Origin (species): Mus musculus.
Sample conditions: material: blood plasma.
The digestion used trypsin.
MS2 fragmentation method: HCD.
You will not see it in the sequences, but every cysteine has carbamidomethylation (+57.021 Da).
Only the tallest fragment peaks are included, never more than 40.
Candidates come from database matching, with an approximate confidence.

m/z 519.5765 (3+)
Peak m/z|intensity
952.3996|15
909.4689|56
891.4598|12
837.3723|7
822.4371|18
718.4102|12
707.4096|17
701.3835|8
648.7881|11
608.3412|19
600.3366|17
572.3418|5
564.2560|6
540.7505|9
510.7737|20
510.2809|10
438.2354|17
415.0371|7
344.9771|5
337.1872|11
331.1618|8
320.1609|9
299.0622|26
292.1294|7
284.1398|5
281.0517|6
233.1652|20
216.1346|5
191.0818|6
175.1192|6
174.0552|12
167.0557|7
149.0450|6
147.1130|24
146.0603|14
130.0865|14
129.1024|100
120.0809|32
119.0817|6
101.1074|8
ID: FISEKDCLQTCR (confidence 95%)
Mods: only the fixed ones; Elemental formula: C64H105N19O22S2; Precursor mass error: -3.0 ppm; Organism: Mus musculus; Precursor neutral mass: 1555.708 Da
Assigned peaks: immonium K = 101.1074; immonium F = 120.0809; y1 = 175.1192; a2 = 233.1652; y8^2 = 540.7505; y4 = 564.2560; y10^2 = 648.7881; y6 = 837.3723; y7 = 952.3996